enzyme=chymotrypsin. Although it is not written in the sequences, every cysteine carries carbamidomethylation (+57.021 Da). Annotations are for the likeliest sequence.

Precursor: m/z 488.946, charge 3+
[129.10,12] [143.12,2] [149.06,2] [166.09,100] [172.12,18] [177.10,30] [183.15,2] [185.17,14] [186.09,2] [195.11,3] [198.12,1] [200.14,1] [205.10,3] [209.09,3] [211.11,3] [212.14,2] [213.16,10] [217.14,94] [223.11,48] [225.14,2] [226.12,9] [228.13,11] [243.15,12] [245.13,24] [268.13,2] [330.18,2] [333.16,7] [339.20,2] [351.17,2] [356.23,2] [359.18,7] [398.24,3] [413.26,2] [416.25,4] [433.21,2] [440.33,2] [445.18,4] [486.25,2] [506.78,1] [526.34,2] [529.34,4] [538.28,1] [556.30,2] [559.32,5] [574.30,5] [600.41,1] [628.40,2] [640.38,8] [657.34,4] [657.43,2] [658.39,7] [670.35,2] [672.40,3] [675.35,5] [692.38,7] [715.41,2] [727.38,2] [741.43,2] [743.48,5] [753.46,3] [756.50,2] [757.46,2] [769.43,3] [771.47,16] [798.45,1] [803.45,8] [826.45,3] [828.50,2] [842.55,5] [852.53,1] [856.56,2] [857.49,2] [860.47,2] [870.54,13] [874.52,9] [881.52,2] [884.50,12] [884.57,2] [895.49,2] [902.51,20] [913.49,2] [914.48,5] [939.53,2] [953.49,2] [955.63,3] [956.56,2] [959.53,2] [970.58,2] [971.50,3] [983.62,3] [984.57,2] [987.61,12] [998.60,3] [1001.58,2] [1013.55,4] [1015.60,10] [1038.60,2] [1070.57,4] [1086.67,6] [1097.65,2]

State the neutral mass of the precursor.
1463.816 Da, obtained as 3 × (m/z − 1.00728).

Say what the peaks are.
- y1, 166.09
- internal VI-CO, 185.17
- internal QG, 186.09
- internal IN-CO, 200.14
- y2-H2O, 205.10
- internal VI, 213.16
- a2, 217.14
- y2, 223.11
- internal IN, 228.13
- internal NK, 243.15
- b2, 245.13
- internal NKS, 330.18
- y3-H2O, 333.16
- y3, 351.17
- internal INK, 356.23
- b3, 359.18
- internal IVQG, 398.24
- internal STKV, 416.25
- y4-NH3, 433.21
- internal KVIV, 440.33
- b5, 574.30
- b6-H2O, 657.34
- y12-H2O^2, 658.39
- b6, 675.35
- b7, 803.45
- a8, 874.52
- b8-H2O, 884.50
- b8, 902.51
- a9, 987.61
- b9, 1015.60

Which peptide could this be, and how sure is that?
MINKSTKVIVQGF (very high)

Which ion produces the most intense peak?
That's y1 at m/z 166.09, in other words the last residue (F), charge 1+.